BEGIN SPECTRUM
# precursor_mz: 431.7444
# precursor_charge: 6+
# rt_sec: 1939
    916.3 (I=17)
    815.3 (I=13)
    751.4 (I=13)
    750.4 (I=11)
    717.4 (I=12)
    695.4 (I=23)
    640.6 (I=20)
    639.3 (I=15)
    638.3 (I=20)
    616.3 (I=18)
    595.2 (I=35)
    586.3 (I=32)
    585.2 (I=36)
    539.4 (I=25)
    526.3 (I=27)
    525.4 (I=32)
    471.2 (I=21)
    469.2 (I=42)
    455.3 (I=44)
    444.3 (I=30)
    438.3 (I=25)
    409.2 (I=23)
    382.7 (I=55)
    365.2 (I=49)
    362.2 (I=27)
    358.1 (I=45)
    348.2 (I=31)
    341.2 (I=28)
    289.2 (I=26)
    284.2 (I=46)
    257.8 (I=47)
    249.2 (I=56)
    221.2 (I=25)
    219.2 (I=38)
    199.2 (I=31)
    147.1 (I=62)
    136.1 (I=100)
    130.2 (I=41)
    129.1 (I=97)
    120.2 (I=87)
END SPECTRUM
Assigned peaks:
147.1	y(1) +K
289.2	y(3) +AA
525.4	y(5) +HV
638.3	y(6) +L
751.4	y(7) +I
221.2	b(2) +GY
358.1	b(3) +H
471.2	b(4) +L
129.1	y(1)-H2O
695.4	b(13)-H2O++
136.1	imm Y
Plausible peptides: {"GYHLAQGNPAREIKPTTILHVAAK": 0.90}
Molecular formula: C116H189N35O32; Monoisotopic mass: 2584.4238 Da; Precursor error: -0.4 ppm; Bonds covered: 8 of 23; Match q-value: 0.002; Residues whose order the peaks leave open: G1-Y2, A5-T17, H20-V21

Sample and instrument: Proteins were digested with trypsin. Mass spectrometer: Orbitrap Fusion. Fragmentation method: HCD. Fragments were measured at unit resolution, so match them within 0.5 m/z.